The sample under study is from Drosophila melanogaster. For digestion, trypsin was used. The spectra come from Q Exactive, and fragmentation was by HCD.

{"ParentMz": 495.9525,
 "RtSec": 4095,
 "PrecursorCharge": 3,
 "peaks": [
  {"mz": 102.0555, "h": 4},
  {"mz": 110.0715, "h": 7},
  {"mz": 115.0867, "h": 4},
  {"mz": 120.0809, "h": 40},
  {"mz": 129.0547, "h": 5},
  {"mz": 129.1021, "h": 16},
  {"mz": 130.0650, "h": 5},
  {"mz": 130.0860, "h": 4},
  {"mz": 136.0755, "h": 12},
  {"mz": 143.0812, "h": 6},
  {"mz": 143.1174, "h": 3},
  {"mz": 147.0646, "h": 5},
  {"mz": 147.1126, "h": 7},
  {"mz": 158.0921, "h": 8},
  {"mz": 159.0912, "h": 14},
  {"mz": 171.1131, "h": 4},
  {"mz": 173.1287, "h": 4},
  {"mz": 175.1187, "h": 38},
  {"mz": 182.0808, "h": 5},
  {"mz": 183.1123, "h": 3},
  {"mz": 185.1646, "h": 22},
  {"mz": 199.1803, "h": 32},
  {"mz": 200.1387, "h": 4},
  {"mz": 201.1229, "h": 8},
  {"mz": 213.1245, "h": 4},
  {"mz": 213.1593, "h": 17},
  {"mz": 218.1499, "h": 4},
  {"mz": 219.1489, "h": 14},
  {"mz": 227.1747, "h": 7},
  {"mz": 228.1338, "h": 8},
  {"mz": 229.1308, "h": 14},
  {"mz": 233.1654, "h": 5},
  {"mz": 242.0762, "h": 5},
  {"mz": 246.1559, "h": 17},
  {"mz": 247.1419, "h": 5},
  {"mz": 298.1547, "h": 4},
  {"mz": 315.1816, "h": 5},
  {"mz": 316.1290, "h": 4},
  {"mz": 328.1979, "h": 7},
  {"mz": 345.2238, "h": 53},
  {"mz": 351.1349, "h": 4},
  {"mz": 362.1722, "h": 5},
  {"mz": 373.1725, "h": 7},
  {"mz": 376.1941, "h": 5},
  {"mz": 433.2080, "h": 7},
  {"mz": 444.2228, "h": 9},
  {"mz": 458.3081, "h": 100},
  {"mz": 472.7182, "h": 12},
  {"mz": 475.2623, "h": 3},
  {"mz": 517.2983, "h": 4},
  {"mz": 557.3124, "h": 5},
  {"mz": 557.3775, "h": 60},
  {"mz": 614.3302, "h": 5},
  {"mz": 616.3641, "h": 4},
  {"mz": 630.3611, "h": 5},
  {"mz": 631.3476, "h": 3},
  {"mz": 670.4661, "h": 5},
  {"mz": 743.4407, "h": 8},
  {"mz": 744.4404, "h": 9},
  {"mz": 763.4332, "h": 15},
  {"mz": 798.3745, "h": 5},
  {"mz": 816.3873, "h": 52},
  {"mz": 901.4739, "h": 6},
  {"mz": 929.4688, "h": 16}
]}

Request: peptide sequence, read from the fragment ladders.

The precursor is at m/z 495.9525, its charge is 3+, and its neutral mass is 1484.836 Da.

Stepping through the y ions from the C-terminus, beginning from water plus a proton (19.018):
y1 175.1187: +156.1009 = R
y2 246.1559: +71.0372 = A
y3 345.2238: +99.0679 = V
y4 458.3081: +113.0843 = L/I
y5 557.3775: +99.0694 = V
y6 670.4661: +113.0886 = L/I
MH+ - last y ion: 815.38 = residues not identified by this step

Beginning at a proton (1.007), read the b ions from the N-terminus:
b2 315.1816: +314.1743 = a gap consistent with K + W
b3 444.2228: +129.0412 = E
b4 557.3124: +113.0896 = L/I
b5 614.3302: +57.0178 = G
b7 816.3873: +202.0571 = a gap consistent with D + S
b8 929.4688: +113.0815 = L/I

So far the sequence reads [gap 314.1743]ELG[gap 202.0571]LVLVAR, with masses in place of the unread parts. Any L could be I.

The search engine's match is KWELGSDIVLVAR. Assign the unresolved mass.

314.1743 Da is KW, whose residues add up to 314.174.
202.0571 Da is SD, whose residues add up to 202.059.
Whole peptide: calculated 1484.835 Da, measured 1484.836.

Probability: 99%
Identified fragments: 102.0555 immonium E, 143.1174 internal LG-CO, 158.0921 b2 2+, 159.0912 immonium W, 171.1131 internal LG, 175.1187 y1, 185.1646 internal IV-CO, 213.1593 internal IV, 229.1308 y2-NH3, 246.1559 y2, 298.1547 b2-NH3, 315.1816 b2, 316.1290 internal WE, 328.1979 y3-NH3, 345.2238 y3, 373.1725 internal LGSD, 444.2228 b3, 458.3081 y4, 557.3124 b4, 557.3775 y5, 614.3302 b5, 670.4661 y6, 798.3745 b7-H2O, 816.3873 b7, 901.4739 a8, 929.4688 b8